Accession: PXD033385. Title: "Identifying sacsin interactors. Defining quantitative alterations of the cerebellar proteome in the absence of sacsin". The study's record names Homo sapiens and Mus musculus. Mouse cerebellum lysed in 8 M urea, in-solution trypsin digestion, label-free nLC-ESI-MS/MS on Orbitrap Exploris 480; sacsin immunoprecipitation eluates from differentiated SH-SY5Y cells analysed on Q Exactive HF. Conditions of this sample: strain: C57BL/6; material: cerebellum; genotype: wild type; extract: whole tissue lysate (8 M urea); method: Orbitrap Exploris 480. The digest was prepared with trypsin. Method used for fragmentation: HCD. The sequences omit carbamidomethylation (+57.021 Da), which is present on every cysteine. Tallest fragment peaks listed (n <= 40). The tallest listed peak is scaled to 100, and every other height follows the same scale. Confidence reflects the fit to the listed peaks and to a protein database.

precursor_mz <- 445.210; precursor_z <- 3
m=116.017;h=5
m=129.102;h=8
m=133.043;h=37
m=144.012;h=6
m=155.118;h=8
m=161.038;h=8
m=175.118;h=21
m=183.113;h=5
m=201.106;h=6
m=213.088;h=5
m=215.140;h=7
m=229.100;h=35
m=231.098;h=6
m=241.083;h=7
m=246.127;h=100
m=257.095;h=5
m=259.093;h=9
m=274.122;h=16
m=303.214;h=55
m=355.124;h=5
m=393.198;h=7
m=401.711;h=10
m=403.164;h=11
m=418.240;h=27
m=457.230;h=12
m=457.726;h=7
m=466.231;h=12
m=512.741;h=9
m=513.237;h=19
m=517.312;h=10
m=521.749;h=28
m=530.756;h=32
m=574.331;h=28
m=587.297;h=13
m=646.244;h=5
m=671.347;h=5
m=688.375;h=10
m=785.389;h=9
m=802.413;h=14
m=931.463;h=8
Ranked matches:
1) CLEENNGVDKR - 80%
2) CIEENNGVDKR - 15%
What each peak is under the best match: a2 (246.127), y2 (303.214), a1 (133.043), y9 2+ (530.756), y9-H2O 2+ (521.749), y5 (574.331), y3 (418.240), y1 (175.118), b2 (274.122), y7 (802.413), y10 2+ (587.297), y8 2+ (466.231), y8-H2O 2+ (457.230), b3 (403.164), y6 (688.375), y7 2+ (401.711), y4 (517.312), y7-NH3 (785.389), int EE (259.093), y8 (931.463), y7-NH3 2+ (393.198), y8-NH3 2+ (457.726), int EE-H2O (241.083), int EE-CO (231.098), b5 (646.244), y6-NH3 (671.347)